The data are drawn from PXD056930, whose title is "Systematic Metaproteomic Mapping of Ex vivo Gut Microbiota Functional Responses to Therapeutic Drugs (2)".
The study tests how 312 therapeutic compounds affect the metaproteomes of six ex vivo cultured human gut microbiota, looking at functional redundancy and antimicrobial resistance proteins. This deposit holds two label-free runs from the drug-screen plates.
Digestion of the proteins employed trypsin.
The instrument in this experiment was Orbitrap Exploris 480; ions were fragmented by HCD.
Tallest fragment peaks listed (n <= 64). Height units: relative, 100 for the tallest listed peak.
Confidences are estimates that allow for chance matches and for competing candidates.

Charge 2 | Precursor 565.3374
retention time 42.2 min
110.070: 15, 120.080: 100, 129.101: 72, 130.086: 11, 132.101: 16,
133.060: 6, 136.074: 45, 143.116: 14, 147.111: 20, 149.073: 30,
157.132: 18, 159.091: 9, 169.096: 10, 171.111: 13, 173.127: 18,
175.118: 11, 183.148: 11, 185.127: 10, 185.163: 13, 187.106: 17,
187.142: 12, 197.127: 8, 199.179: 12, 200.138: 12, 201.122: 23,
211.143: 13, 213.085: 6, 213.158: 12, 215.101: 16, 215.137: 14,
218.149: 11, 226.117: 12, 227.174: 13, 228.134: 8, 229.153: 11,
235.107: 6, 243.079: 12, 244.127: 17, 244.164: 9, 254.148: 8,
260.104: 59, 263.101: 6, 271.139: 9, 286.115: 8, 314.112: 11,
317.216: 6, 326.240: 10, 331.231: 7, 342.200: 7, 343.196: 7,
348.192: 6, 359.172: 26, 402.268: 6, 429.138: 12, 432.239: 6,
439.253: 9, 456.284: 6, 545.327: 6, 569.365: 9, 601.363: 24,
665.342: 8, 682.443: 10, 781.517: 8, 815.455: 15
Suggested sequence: MQVILLDKVA
How sure: 85%
Formula: C51H92N12O14S; Monoisotopic mass: 1128.6577 Da; Share of listed intensity explained: 13%; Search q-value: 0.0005; Observed mass: 1128.660 Da
Labelled peaks: 317.22 y(3) | 432.24 y(4) | 545.33 y(5) | 260.10 b(2) | 359.17 b(3) | 171.11 y(2)-18 | 243.08 b(2)-17